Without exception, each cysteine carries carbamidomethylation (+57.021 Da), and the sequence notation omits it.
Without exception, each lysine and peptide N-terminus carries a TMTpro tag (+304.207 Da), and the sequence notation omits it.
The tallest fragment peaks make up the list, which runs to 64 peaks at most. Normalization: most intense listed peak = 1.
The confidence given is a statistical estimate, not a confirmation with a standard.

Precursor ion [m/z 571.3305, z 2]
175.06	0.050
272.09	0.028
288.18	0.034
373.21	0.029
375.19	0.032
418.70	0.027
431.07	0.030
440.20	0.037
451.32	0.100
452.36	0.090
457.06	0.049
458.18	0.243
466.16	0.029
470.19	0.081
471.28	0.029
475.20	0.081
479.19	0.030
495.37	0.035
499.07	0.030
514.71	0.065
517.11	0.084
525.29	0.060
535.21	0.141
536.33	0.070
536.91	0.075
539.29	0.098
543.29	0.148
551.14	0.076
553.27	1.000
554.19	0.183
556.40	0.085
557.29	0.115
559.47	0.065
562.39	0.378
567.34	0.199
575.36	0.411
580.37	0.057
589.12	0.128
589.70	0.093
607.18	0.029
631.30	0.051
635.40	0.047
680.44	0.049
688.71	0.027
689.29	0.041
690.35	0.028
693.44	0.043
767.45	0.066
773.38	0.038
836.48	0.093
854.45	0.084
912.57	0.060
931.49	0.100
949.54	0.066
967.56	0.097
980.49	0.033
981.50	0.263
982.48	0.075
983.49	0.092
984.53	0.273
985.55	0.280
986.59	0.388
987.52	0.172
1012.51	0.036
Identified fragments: 175.06 y1 +R | 288.18 y2 +L | 375.19 y3 +S | 575.36 y5 +LS | 567.34 b2 +FD | 680.44 b3 +L | 767.45 b4 +S | 854.45 b5 +S | 967.56 b6 +L | 557.29 y5-H2O | 836.48 b5-H2O | 949.54 b6-H2O | 539.29 a2 | 562.39 p-H2O(2+)
Likeliest peptide: FDLSSLR
Probability: 99%
Formula: C45[13C]7H85N11[15N]2O15 | Calculated monoisotopic mass: 1140.6464 Da | Error: +0.1 ppm | Share of listed intensity explained: 25% | Bonds covered: 5 of 6 | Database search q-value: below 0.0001 | Precursor neutral mass: 1140.646 Da

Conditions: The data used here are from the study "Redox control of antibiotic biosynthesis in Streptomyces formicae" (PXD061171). Material from Streptomyces formicae was analysed. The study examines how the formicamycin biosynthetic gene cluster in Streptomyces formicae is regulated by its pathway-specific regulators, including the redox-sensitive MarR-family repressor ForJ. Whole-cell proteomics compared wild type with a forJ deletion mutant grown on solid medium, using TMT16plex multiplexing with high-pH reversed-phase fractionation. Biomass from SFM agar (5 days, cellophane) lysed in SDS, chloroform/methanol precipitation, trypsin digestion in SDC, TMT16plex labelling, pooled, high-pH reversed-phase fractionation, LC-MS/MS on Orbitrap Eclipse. Sample details: material: whole-cell biomass; medium: SFM agar; time: 5 days growth. Peptides were produced with trypsin as the protease. How were the spectra acquired? On Orbitrap Eclipse, using CID. MS2 resolution: low (0.5 m/z tolerance).